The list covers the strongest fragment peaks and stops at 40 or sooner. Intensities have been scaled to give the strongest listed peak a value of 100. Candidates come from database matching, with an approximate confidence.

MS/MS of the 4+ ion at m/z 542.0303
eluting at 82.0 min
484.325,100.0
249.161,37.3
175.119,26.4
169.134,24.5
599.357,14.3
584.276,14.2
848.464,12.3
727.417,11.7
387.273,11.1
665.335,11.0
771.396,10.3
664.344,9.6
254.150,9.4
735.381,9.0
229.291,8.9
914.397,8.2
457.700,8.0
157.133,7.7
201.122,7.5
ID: KC[Carbamidomethyl]HLNTC[Carbamidomethyl]PVGVATQDPVLR (confidence 0.90)
Modifications: carbamidomethylation on C2 and carbamidomethylation on C7
Elemental formula: C91H153N29O28S2
Explained intensity: 62%
Bond coverage: 7 of 18
Assignments: 175.119 [y1]; 254.150 [int. PVG]; 387.273 [y3]; 457.700 [b7++]; 484.325 [y4]; 584.276 [b10++]; 599.357 [y5]; 664.344 [b18+++]; 727.417 [y6]; 914.397 [b7]

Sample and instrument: The sample under study is from Caenorhabditis elegans. The sample: material: whole animals, neuronal proteins labelled by TurboID; genotype: pan-neuronal pkc-1(A160E) gain of function; pan-neuronal TurboID; time: young adult; extract: streptavidin-enriched proteins, total peptides. Proteolysis: trypsin. Note that the data were acquired on Q Exactive HF with HCD fragmentation.